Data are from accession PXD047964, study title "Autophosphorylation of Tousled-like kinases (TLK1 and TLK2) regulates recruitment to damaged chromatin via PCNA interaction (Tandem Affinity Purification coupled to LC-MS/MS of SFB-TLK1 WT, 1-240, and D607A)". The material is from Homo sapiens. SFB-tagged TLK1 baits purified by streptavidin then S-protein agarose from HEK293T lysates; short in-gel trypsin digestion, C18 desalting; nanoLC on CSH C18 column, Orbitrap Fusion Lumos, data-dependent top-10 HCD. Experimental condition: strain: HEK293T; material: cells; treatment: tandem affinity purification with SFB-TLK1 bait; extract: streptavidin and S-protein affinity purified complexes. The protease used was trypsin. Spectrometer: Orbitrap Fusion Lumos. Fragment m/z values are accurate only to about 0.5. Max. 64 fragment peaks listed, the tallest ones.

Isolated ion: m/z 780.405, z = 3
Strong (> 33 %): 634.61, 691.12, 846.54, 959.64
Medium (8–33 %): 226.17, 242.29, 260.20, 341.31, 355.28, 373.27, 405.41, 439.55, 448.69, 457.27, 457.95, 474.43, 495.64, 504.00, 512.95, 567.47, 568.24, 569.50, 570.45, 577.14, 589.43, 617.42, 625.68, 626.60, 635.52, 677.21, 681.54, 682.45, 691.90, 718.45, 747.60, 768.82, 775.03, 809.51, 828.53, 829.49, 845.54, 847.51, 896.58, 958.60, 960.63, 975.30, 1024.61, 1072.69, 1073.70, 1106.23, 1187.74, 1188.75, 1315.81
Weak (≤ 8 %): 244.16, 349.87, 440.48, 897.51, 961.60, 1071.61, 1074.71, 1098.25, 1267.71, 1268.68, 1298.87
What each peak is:
* 634.61 = b11(2+)
* 959.64 = y8
* 846.54 = y7
* 691.12 = b12(2+)
* 960.63 = y8 13C
* 718.45 = y6
* 512.95 = b9(2+)
* 1187.74 = y10
* 1072.69 = y9
* 577.14 = b10(2+)
* 260.20 = y2
* 829.49 = y7-NH3
* 1188.75 = y10 13C
* 681.54 = b6
* 847.51 = y7 13C
* 747.60 = b13(2+)
* 1315.81 = y11
* 474.43 = y4
* 405.41 = b7(2+)
* 226.17 = b2
* 1024.61 = b9
* 896.58 = b8
* 589.43 = y5
* 373.27 = b3 or y3
* 567.47 = b5
* 341.31 = b6(2+)
* 809.51 = b7
* 1073.70 = y9 13C
* 1106.23 = y19(2+)
* 242.29 = y2-H2O
* 828.53 = y7-H2O
* 355.28 = b3-H2O or y3-H2O
* 897.51 = b8 13C
* 1267.71 = b11
* 1298.87 = y11-NH3
First choice: KPFGHNQSQQDILQEN[+0.9840]TILK [high]
Formula: C102H163N29O34
Calculated monoisotopic mass: 2338.1917 Da
Share of listed intensity explained: 68%
Bond coverage: 15 of 19
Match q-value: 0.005
Order taken from the database: F3-H5, T17-I18, L19-K20